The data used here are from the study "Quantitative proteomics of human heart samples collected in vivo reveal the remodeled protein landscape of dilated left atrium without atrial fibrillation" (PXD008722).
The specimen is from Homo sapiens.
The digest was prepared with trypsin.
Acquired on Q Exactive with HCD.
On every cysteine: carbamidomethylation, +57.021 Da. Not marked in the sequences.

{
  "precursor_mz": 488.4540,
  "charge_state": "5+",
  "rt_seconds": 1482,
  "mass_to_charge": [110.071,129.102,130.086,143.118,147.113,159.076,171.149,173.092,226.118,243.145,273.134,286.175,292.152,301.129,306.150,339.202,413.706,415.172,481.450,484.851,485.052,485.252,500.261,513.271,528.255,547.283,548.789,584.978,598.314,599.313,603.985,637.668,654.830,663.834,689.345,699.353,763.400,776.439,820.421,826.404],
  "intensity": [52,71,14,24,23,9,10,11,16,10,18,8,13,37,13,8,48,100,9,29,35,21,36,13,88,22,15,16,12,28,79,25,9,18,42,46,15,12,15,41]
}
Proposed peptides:
1. HYGGLTGLNKAETAAKHGEEQVK: 99%
Mods: none
Molecular formula: C105H168N32O35
Calculated monoisotopic mass: 2437.2350 Da
Mass error: -0.6 ppm
Matched intensity: 90%
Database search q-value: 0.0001
Species: Homo sapiens
Residues the ladder does not order: H1-Y2, A15-K16, G18-V22
Peaks accounted for: y1 147.11, y6 689.35, y7 826.40, y7 2+ 413.71, y9 2+ 513.27, y10 2+ 548.79, y11 2+ 599.31, y12 2+ 663.83, y13 2+ 699.35, y14 2+ 763.40, y15 2+ 820.42, y15 3+ 547.28, y16 3+ 584.98, y17 3+ 603.99, y18 3+ 637.67, b2 301.13, b4 415.17, b5 528.26, y1-H2O 129.10, y1-NH3 130.09, y12-H2O 2+ 654.83, b6-H2O 2+ 306.15, a2 273.13, a5 500.26, precursor-H2O 5+ 484.85, precursor-NH3 5+ 485.05, internal TG 159.08, internal TA 173.09, internal NK 243.15, immonium H 110.07, precursor-NH3 5+ iso1 485.25